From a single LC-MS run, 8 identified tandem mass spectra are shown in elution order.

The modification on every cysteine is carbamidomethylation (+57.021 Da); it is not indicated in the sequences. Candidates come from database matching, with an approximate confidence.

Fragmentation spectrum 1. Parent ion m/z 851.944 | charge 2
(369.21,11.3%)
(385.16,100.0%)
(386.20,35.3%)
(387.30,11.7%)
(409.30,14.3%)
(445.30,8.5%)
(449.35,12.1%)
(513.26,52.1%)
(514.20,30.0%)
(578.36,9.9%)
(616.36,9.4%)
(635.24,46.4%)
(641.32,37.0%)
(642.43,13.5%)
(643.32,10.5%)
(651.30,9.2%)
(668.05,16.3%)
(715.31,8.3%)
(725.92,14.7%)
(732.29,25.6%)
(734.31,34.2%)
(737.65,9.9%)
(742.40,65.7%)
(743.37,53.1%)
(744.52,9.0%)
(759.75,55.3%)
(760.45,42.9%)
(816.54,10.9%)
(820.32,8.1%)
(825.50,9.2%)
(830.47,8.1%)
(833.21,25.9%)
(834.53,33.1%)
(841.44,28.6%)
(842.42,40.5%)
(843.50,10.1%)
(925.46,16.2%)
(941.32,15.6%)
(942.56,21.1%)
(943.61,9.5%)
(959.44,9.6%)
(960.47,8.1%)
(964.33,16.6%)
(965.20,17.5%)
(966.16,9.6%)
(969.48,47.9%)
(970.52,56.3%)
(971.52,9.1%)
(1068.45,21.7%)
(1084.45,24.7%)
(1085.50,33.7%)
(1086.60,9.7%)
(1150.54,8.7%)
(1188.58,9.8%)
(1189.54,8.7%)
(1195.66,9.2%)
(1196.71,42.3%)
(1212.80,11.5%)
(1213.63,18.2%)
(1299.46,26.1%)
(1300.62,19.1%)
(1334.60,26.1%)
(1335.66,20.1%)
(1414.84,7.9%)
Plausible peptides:
  IAPSPSSVMVVGESGTGK (prob. 0.99)
Theoretical neutral mass: 1701.8607 Da | Share of listed intensity explained: 22% | Bonds covered: 7 of 17
Explained peaks: 759.75 y(16)(2+) | 969.48 b(10) | 635.24 y(7) | 734.31 y(8) | 1334.60 y(14) | 1068.45 b(11) | 1335.66 y(14) 13C | 964.33 y(10) | 668.05 y(14)(2+) | 369.21 b(4) | 578.36 y(6) | 1150.54 y(12)

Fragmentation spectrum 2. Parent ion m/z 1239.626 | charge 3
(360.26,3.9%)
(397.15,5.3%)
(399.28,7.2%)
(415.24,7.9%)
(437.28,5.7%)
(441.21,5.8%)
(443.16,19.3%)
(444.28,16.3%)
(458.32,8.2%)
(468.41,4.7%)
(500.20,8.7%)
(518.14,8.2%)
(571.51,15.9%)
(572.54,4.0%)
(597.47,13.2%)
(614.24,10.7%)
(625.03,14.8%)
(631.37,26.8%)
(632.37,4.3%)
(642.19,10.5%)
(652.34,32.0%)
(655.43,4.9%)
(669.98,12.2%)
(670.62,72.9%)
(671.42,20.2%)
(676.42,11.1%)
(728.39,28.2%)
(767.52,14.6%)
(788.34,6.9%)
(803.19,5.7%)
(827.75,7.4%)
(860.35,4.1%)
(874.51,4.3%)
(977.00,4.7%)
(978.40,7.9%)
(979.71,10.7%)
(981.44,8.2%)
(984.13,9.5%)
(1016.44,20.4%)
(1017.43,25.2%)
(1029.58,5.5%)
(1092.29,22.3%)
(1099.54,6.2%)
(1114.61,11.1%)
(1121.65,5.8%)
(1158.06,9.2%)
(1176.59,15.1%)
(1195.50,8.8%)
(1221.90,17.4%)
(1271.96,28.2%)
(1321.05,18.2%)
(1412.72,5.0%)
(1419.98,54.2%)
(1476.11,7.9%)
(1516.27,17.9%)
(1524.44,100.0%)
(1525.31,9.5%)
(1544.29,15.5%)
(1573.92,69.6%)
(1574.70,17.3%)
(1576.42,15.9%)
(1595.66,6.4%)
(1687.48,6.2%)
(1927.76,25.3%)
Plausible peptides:
  TELVKVPLPVVAQTAPEQQEENNADNRDNGGMPR (prob. 0.90)
Theoretical neutral mass: 3715.8224 Da | Share of listed intensity explained: 55% | Bonds covered: 11 of 33
Explained peaks: 1524.44 y(28)(2+) | 670.62 b(6) | 1573.92 y(29)(2+) | 652.34 b(6)-H2O | 728.39 y(7)-H2O | 1271.96 y(23)(2+) | 631.37 y(6) | 1927.76 y(17)-NH3 | 1092.29 y(30)(3+) | 1016.44 y(9) | 1321.05 y(24)(2+) | 571.51 b(5) | 767.52 b(7) | 1114.61 y(10)-NH3 | 614.24 y(6)-NH3 | 984.13 y(27)(3+) | 500.20 y(5)-NH3 | 415.24 a(4) | 1687.48 y(31)(2+) | 1121.65 y(20)(2+) | 441.21 b(8)(2+) | 1412.72 y(13)-H2O | 632.37 y(6) 13C | 572.54 b(5) 13C

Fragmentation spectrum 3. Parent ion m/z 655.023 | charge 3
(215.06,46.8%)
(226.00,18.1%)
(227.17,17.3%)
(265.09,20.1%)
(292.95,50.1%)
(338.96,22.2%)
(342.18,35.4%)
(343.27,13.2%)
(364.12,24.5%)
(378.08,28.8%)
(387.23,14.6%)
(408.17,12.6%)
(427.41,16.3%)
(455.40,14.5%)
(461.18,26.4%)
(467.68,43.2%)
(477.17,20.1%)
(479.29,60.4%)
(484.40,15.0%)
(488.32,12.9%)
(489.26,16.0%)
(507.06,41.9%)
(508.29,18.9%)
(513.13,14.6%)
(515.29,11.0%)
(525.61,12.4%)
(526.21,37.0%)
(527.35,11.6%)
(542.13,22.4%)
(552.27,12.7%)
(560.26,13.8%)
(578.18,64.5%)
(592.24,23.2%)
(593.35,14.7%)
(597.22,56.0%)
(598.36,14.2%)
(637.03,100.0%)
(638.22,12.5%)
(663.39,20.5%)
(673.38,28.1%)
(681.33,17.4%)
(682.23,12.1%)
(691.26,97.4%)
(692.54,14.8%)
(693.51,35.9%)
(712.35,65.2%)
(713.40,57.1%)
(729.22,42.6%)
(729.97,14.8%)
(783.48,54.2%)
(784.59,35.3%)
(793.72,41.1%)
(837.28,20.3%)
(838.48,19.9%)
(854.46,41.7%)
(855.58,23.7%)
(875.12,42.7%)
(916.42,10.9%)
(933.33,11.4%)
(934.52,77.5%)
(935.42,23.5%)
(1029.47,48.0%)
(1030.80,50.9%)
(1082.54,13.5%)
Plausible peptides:
  VDYEAIPKLPGVEEYIK (prob. 0.99)
Theoretical neutral mass: 1962.0350 Da | Share of listed intensity explained: 44% | Bonds covered: 11 of 16
Explained peaks: 637.03 y(11)(2+) | 691.26 b(6) | 934.52 y(8) | 578.18 b(5) | 1029.47 b(9) | 215.06 b(2) | 467.68 y(8)(2+) | 875.12 y(15)(2+) | 729.22 y(13)(2+) | 507.06 b(4) | 793.72 y(14)(2+) | 693.51 y(12)(2+) | 378.08 b(3) | 935.42 y(8) 13C | 592.24 b(11)(2+) | 837.28 y(7) | 681.33 y(5) | 560.26 b(5)-H2O | 552.27 y(4) | 515.29 b(9)(2+) or y(9)-H2O(2+) | 916.42 b(8)

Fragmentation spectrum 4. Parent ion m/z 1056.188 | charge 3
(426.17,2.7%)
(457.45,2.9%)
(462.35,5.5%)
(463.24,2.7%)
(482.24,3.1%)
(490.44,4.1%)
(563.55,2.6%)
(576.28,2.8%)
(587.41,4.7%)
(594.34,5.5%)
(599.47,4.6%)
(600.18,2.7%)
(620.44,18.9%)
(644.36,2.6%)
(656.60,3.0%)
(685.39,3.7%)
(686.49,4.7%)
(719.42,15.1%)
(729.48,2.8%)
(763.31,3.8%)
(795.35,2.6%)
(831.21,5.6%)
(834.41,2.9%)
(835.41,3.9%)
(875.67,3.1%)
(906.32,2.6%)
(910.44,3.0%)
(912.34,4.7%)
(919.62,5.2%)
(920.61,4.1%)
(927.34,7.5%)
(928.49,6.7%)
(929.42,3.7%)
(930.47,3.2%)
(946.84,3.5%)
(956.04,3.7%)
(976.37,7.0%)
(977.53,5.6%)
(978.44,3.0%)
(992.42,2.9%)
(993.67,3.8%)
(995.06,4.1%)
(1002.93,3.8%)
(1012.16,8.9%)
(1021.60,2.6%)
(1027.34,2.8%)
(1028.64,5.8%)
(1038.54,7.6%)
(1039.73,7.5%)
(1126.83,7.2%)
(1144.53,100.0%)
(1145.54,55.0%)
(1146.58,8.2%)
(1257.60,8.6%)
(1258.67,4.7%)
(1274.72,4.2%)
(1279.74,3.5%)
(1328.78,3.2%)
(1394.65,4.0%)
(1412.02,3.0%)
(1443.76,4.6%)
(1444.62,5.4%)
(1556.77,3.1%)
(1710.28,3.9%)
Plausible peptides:
  EDPRDAFVSNNYDSLDALPAGSIVGTSSLR (prob. 0.90)
Theoretical neutral mass: 3165.5214 Da | Share of listed intensity explained: 56% | Bonds covered: 11 of 29
Explained peaks: 1144.53 y(12) | 1145.54 y(12) 13C | 620.44 y(6) | 719.42 y(7) | 1012.16 b(18)(2+) | 1257.60 y(13) | 976.37 y(10) | 831.21 b(7) | 462.35 y(4) | 919.62 y(9) | 912.34 b(8)-H2O | 1258.67 y(13) 13C | 1443.76 y(15) | 1328.78 y(14) | 1556.77 y(16)

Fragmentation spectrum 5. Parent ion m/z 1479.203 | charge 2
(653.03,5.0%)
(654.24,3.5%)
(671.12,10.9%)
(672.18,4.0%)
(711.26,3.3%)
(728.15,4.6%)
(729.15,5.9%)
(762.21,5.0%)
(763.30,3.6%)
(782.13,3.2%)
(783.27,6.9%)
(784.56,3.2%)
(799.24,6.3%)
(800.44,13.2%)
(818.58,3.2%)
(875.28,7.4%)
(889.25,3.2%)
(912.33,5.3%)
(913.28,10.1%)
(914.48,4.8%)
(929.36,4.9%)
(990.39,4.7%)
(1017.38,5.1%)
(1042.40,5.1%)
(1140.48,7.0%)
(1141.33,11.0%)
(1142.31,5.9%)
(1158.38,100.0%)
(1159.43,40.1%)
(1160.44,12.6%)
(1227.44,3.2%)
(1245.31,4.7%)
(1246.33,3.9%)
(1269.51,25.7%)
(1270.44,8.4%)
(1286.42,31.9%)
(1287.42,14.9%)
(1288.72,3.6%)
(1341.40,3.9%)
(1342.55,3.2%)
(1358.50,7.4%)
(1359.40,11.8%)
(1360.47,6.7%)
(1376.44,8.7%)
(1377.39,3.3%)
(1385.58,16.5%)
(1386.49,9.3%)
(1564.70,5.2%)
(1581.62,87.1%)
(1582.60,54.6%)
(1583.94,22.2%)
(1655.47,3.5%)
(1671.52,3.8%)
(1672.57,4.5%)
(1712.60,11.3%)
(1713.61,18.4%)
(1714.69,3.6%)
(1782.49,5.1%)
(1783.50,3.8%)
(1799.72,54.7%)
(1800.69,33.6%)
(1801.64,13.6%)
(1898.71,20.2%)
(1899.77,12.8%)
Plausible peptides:
  EEMNNAGAIEVSMPVVQPADLWQESGR (prob. 0.90)
Theoretical neutral mass: 2956.3695 Da | Share of listed intensity explained: 75% | Bonds covered: 9 of 26
Explained peaks: 1158.38 y(10) or b(11) | 1581.62 y(14) | 1799.72 y(16) | 1582.60 y(14) 13C | 1800.69 y(16) 13C | 1286.42 y(11) | 1269.51 y(11)-NH3 | 1898.71 y(17) | 1385.58 y(12) | 1287.42 y(11) 13C | 1899.77 y(17) 13C | 1359.40 b(13)-NH3 | 1712.60 y(15) | 1141.33 b(11)-NH3 or y(10)-NH3 | 671.12 b(6)-H2O | 913.28 b(9)-NH3 | 1386.49 y(12) 13C | 1376.44 b(13) | 1270.44 y(11)-NH3 13C | 1358.50 b(13)-H2O | 875.28 y(7) | 1360.47 b(13)-NH3 13C | 799.24 b(8)-H2O | 729.15 b(7)-NH3 | 912.33 b(9)-H2O | 1564.70 y(14)-NH3 | 1042.40 b(10)-NH3 | 762.21 y(6) | 914.48 b(9)-NH3 13C | 990.39 y(8) | 1245.31 b(12) | 728.15 b(7)-H2O | 1672.57 b(16) 13C | 1246.33 b(12) 13C | 1671.52 b(16) | 1377.39 b(13) 13C

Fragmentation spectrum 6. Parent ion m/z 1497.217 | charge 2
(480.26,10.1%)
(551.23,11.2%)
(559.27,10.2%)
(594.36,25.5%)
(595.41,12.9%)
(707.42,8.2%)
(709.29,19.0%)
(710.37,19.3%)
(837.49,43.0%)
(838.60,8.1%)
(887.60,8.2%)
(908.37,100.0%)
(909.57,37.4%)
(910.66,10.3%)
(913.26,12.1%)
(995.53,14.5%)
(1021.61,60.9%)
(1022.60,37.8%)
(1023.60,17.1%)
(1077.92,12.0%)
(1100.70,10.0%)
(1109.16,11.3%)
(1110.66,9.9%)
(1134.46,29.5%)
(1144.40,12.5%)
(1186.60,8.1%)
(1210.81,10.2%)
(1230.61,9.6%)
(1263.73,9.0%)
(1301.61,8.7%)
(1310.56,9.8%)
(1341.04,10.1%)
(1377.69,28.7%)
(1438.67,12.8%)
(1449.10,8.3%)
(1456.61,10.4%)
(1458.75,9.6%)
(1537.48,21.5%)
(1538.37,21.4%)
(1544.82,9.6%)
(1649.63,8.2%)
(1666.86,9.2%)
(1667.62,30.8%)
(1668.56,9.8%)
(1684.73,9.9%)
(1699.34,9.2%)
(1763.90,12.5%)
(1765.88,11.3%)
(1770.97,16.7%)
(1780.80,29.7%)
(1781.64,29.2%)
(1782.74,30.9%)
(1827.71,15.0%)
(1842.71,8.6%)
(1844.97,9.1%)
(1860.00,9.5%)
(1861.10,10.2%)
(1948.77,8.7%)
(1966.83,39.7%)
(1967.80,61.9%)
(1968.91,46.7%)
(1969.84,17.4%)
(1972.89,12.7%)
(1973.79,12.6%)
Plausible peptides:
  LLSPSTADEIWNECNELLAQDNFSAR (prob. 0.99)
Theoretical neutral mass: 2992.3873 Da | Share of listed intensity explained: 55% | Bonds covered: 12 of 25
Explained peaks: 908.37 y(8) | 1021.61 y(9) | 837.49 y(7) | 1966.83 y(16) | 1022.60 y(9) 13C | 909.57 y(8) 13C | 1780.80 y(15) | 1134.46 y(10) | 1781.64 y(15) 13C | 1377.69 y(12) | 594.36 y(5) | 1537.48 y(13) | 1538.37 y(13) 13C | 709.29 y(6) | 595.41 y(5) 13C | 1438.67 b(13)-H2O | 1972.89 b(17) | 1973.79 b(17) 13C | 1456.61 b(13) | 480.26 y(4) or b(5)-H2O | 1310.56 b(12)-NH3 | 1666.86 y(14) | 1263.73 y(11) | 1948.77 y(16)-H2O | 1842.71 b(16)-NH3 | 1649.63 y(14)-NH3 | 838.60 y(7) 13C

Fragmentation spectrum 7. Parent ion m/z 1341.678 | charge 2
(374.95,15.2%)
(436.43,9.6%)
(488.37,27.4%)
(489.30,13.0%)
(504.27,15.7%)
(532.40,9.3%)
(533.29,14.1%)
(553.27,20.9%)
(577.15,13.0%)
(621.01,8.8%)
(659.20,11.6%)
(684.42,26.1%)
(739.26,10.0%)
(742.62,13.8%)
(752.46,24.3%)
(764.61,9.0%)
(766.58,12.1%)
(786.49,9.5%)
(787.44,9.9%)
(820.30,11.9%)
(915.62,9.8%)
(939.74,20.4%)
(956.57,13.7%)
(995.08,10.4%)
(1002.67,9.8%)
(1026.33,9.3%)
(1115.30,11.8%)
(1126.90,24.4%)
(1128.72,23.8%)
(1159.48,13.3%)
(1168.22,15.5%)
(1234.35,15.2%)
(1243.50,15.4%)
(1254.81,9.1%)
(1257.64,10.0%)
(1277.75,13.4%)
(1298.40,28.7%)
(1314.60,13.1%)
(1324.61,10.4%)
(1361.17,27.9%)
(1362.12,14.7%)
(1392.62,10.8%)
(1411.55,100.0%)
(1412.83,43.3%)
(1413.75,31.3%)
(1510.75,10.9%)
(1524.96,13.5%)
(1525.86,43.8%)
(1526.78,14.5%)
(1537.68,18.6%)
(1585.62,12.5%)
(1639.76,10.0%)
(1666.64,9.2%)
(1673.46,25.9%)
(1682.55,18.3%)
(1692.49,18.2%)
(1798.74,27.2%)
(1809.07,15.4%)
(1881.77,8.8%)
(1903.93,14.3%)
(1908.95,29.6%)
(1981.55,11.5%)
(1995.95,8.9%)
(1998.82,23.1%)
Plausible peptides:
  ISLPSDAPMMDLPGEQLIDWGGALR (prob. 0.90)
Theoretical neutral mass: 2681.3193 Da | Share of listed intensity explained: 27% | Bonds covered: 10 of 24
Explained peaks: 1411.55 y(13) | 1908.95 b(18) | 684.42 b(7) | 1128.72 y(10) | 1998.82 y(18) | 1682.55 b(16) | 1524.96 y(14) | 1314.60 y(12) | 820.30 y(15)(2+) | 659.20 y(6) | 1639.76 y(15) | 1257.64 y(11) | 1995.95 a(19)

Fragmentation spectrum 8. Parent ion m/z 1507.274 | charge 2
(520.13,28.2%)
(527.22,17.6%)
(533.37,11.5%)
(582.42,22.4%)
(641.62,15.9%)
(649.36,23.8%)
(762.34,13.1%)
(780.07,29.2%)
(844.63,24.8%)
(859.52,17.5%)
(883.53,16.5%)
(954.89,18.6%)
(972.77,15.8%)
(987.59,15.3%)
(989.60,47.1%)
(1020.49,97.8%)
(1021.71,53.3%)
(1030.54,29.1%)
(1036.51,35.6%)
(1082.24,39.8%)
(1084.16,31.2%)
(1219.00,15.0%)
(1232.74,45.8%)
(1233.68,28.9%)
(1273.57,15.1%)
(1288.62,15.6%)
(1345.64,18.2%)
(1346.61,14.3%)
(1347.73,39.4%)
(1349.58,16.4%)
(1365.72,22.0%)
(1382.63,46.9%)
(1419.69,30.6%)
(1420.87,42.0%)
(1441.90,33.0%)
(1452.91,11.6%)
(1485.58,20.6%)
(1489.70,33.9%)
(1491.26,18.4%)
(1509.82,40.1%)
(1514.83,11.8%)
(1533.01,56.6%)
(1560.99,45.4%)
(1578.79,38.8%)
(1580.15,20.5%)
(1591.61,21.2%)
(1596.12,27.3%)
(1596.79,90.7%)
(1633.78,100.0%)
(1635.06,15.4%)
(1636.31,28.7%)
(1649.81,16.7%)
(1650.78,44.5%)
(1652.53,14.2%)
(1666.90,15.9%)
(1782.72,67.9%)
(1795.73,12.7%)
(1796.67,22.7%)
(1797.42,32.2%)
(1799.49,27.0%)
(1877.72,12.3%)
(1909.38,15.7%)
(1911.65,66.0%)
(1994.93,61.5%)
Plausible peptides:
  AVQSFLTELDNYTLADLVEENQPLYK (prob. 0.90)
Theoretical neutral mass: 3012.4968 Da | Share of listed intensity explained: 20% | Bonds covered: 8 of 25
Explained peaks: 1020.49 y(8) | 989.60 b(9) | 1232.74 y(10) | 1347.73 y(11) | 1233.68 y(10) 13C | 520.13 y(4) | 859.52 b(8)-NH3 | 1649.81 b(15)-NH3 | 1666.90 b(15) | 762.34 y(6) | 1795.73 y(15) | 1514.83 y(13)-NH3 | 533.37 b(5)

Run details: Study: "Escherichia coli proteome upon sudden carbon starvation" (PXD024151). Derived from Escherichia coli. Sample details: material: cells. Enzyme: trypsin. Note that the data were acquired on LTQ Orbitrap Elite with CID fragmentation. Low-resolution MS/MS; allow 0.5 m/z on fragment masses.